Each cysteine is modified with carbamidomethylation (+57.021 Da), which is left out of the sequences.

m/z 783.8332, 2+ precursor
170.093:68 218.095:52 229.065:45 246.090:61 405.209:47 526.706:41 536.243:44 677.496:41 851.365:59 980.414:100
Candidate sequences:
- NMNNLESNNMSGNK (strong, 90%)
Formula: C59H99N21O25S2
Precursor error: -2.8 ppm
Share of listed intensity explained: 73%
Bond coverage: 5 of 13
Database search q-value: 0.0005
Peak annotations:
- 218.095: a2
- 229.065: b2-NH3
- 246.090: b2
- 405.209: y4
- 536.243: y5
- 851.365: y8
- 980.414: y9

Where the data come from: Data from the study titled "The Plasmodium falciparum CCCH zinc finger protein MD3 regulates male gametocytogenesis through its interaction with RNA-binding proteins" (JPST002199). The sample: organism: Plasmodium falciparum. The proteins underwent trypsin digestion. Fragmentation mode: HCD.